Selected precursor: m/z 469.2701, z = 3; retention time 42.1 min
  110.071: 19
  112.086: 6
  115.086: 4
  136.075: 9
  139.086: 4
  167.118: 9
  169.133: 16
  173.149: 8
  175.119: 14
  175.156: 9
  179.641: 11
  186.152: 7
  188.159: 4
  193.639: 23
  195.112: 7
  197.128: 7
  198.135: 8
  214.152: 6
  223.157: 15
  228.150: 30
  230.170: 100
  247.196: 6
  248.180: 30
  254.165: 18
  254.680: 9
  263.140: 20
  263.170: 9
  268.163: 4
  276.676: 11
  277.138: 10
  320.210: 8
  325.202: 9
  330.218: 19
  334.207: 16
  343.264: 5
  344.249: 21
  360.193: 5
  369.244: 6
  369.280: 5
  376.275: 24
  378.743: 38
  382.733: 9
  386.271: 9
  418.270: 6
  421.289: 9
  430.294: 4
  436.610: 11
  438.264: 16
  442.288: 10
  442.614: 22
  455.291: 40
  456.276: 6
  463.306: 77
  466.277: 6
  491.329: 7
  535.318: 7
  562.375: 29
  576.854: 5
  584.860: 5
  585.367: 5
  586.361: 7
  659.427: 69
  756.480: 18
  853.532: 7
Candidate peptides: {"(+229.16)-RS(+79.97)PPPVSK(+229.16)": "confident, 99%"}
Modifications: a TMT 6/10/11-plex tag on the N-terminus, phosphorylation on S2 and a TMT 6/10/11-plex tag on K8
Molecular formula: C54[13C]8H107N14[15N]2O18P
Error: -0.8 ppm
Intensity explained: 58%
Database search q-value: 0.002
Precursor neutral mass: 1404.788 Da
Specificity: one end was not made by the enzyme
Identified fragments:
m/z 376.275: y1
m/z 463.306: y2
m/z 562.375: y3
m/z 659.427: y4
m/z 330.218: y4++
m/z 756.480: y5
m/z 378.743: y5++
m/z 853.532: y6
m/z 386.271: b1
m/z 193.639: b1++
m/z 277.138: b2++
m/z 455.291: b2-H3PO4
m/z 228.150: b2-H3PO4++
m/z 276.676: b3-H3PO4++
m/z 325.202: b4-H3PO4++
m/z 436.610: precursor-H3PO4+++
m/z 167.118: int. PP-CO
m/z 169.133: int. PV-CO
m/z 195.112: int. PP
m/z 197.128: int. PV
m/z 112.086: imm(R-NH3)
m/z 230.170: tag ion

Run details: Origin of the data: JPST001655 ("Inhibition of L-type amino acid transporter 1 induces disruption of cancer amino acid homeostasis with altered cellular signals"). Source organism: Homo sapiens. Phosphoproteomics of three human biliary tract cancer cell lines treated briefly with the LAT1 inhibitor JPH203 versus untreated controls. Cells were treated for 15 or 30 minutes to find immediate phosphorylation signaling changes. Experimental condition: material: biliary tract cancer cells; strain: KKU-100; time: 15 min; extract: Fe(III)-IMAC phosphopeptide enrichment. Proteins were proteolysed with trypsin. Analysis was carried out on Q Exactive.